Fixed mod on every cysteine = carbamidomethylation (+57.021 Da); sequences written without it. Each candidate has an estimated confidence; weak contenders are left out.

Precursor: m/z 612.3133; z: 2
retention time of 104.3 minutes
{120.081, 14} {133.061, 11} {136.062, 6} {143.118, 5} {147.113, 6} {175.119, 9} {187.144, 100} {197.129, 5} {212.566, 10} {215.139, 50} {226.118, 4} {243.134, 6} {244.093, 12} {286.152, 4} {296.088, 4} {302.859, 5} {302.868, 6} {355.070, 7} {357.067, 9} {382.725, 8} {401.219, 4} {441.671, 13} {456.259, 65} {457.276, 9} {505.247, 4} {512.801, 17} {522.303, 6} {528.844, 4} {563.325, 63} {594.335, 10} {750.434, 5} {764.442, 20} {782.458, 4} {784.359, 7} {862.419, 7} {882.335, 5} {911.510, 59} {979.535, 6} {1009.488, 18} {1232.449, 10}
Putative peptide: TLFGLHLS[Phospho]QK
Posterior probability: 99%
Elemental formula: C53H87N14O17P; Cleavages seen: 4 of 9; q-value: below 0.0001; Source protein: Bifunctional purine biosynthesis protein ATIC (ATIC, P31939); Location: 380-389; Protein's organism: Homo sapiens
Annotation: 120.081 Imm-F, 147.113 y1, 187.144 a2, 197.129 b2-H2O, 215.139 b2, 382.725 b7-H2O++, 401.219 b4-H2O, 456.259 y8-H3PO4++, 457.276 y4-H3PO4, 505.247 y8++, 512.801 y9-H3PO4++, 563.325 prec-H3PO4++, 594.335 y5-H3PO4, 764.442 b7-H2O, 782.458 b7, 862.419 y7, 911.510 y8-H3PO4, 979.535 b9-H3PO4, 1009.488 y8

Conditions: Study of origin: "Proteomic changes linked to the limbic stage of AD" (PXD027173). Sampled organism(s): Homo sapiens. Peptides were generated by digestion with trypsin. The fragmentation method was HCD, and the measurements were made on Q Exactive HF.